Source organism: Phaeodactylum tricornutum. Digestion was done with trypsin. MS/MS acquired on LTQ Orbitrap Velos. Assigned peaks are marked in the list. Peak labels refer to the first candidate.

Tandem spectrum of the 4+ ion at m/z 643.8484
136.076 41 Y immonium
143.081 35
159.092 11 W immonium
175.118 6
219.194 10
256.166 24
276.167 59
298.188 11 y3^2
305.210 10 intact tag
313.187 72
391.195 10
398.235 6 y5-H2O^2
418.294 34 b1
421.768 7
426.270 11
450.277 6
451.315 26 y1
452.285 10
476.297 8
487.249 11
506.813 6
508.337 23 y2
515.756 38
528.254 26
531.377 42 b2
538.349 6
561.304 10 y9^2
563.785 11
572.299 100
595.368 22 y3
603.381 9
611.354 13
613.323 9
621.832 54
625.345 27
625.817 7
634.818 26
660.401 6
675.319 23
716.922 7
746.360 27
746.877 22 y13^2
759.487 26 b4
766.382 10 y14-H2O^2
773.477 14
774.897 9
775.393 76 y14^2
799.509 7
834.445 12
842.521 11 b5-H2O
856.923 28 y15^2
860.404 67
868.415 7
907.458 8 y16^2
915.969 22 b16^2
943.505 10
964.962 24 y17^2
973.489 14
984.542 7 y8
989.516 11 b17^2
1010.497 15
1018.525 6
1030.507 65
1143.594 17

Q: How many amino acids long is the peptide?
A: It has 20 residues.

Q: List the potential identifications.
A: [+304.2054]-IIIDTYGGWGAHGGGAFSGK[+304.2054]
Probability correct: 99%
Other candidates: nothing close